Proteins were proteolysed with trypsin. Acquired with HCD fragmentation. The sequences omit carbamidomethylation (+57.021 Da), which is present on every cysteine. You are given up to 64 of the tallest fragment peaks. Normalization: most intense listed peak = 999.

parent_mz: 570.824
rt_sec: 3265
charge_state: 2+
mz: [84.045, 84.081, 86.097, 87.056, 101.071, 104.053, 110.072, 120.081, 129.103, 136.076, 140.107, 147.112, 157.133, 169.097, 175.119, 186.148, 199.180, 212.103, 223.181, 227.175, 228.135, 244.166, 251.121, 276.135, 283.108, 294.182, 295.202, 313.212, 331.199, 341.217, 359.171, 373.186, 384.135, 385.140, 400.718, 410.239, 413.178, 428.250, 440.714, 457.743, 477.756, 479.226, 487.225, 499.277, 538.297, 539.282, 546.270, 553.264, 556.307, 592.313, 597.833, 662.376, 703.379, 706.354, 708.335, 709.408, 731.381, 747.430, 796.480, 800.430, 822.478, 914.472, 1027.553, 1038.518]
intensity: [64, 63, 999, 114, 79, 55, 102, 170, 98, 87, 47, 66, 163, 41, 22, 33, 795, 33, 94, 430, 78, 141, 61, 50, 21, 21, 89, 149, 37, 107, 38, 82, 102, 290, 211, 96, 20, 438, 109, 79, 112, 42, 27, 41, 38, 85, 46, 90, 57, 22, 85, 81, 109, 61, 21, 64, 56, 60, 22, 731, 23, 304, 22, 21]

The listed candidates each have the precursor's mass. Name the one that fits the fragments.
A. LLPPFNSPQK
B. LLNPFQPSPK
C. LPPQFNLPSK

Option B, LLNPFQPSPK. Matched b and y ions by option: 5 for A, 13 for B and 3 for C.

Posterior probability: 0.99
Fragment assignments:
- immonium Q-NH3, 84.045
- immonium K-NH3, 84.081
- immonium L/I, 86.097
- immonium N, 87.056
- immonium Q, 101.071
- immonium F, 120.081
- y1-H2O, 129.103
- y1, 147.112
- a2, 199.180
- int(NP), 212.103
- b2, 227.175
- int(LN), 228.135
- y2, 244.166
- int(FQ), 276.135
- y3, 331.199
- b3, 341.217
- int(NPF), 359.171
- int(PFQ), 373.186
- y7++, 400.718
- y4-H2O, 410.239
- y4, 428.250
- y8++, 457.743
- y5-H2O, 538.297
- y5-NH3, 539.282
- y5, 556.307
- y6, 703.379
- y7, 800.430
- y8, 914.472
- y9, 1027.553